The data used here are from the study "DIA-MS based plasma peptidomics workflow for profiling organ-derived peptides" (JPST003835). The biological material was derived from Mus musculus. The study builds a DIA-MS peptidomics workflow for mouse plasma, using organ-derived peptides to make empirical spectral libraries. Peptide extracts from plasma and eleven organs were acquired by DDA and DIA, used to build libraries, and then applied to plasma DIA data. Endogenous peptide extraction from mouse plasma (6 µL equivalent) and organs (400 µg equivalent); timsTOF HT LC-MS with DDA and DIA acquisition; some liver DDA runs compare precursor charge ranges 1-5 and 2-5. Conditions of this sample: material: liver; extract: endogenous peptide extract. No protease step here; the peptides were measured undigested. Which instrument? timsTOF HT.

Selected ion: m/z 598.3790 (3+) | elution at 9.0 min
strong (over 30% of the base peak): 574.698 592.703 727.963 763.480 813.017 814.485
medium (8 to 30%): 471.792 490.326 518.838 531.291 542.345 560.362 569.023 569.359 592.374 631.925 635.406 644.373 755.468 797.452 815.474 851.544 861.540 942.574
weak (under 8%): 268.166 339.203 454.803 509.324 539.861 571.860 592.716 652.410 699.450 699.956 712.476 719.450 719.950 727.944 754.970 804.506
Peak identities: 574.698 y_16³⁺, 763.480 y_14²⁺, 592.703 precursor-NH3³⁺, 813.017 y_15²⁺, 814.485 y_7, 727.963 y_13²⁺, 490.326 b_10²⁺, 644.373 y_5, 542.345 y_15³⁺, 592.374 precursor-H2O³⁺, 635.406 y_11²⁺, 942.574 y_8, 861.540 y_16²⁺, 851.544 b_9, 755.468 y_14-NH3²⁺ isotope, 471.792 y_8²⁺, 531.291 y_4, 631.925 b_13²⁺, 518.838 b_11²⁺, 797.452 y_7-NH3, 509.324 y_14³⁺, 268.166 b_3, 339.203 b_4, 754.970 y_14-NH3²⁺, 804.506 y_15-NH3²⁺, 719.950 y_13-NH3²⁺ isotope, 699.956 y_12²⁺ isotope, 719.450 y_13-NH3²⁺, 699.450 y_12²⁺, 652.410 b_7
Best match: APVAGKKAKKGILERLN
Certainty: high
Molecular formula: C80H145N25O21
Theoretical neutral mass: 1792.1047 Da
Mass error: +5.8 ppm
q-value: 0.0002
Neutral mass: 1792.115 Da
Order taken from the database: A8-K9, E14-N17